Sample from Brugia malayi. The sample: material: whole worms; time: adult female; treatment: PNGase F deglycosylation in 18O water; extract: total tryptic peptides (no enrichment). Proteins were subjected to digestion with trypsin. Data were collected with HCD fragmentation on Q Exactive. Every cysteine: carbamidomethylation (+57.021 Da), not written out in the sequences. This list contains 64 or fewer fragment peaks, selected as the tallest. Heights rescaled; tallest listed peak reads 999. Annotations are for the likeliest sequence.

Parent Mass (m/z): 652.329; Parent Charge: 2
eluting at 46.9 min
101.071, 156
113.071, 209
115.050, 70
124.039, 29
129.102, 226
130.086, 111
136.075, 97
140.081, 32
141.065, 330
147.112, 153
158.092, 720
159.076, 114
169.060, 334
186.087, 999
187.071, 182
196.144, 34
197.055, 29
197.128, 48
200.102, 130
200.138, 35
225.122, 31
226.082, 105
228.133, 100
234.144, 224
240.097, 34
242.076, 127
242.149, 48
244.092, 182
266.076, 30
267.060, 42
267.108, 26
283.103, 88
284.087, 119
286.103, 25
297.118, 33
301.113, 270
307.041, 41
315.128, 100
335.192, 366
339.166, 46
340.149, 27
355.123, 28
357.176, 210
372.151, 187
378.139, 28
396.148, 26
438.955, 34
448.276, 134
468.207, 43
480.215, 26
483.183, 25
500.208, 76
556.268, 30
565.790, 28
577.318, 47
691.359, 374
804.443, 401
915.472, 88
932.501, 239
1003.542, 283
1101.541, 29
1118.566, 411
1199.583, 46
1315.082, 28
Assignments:
m/z 147.112: y_1
m/z 234.144: y_2
m/z 335.192: y_3
m/z 448.276: y_4
m/z 577.318: y_5
m/z 691.359: y_6
m/z 804.443: y_7
m/z 932.501: y_8
m/z 1003.542: y_9
m/z 1118.566: y_10
m/z 186.087: b_2
m/z 301.113: b_3
m/z 372.151: b_4
m/z 500.208: b_5
m/z 129.102: y_1-H2O
m/z 130.086: y_1-NH3
m/z 915.472: y_8-NH3
m/z 1101.541: y_10-NH3
m/z 169.060: b_2-NH3
m/z 283.103: b_3-H2O
m/z 284.087: b_3-NH3
m/z 355.123: b_4-NH3
m/z 483.183: b_5-NH3
m/z 158.092: a_2
m/z 159.076: internal-AD-CO
m/z 187.071: internal-AD
m/z 200.102: internal-AQ
m/z 200.138: internal-IN-CO
m/z 226.082: internal-NE-H2O
m/z 228.133: internal-IN
m/z 242.149: internal-QI
m/z 244.092: internal-NE
m/z 315.128: internal-DAQ
m/z 339.166: internal-INE-H2O
m/z 357.176: internal-INE
m/z 101.071: Q immonium
Top hit: NADAQINELTSK
Confidence: firm, 99%
PTMs: none; Intensity explained: 82%; Backbone bonds with an ion: 10 of 11; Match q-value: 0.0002; Protein's organism: Brugia malayi; Observed mass: 1302.643 Da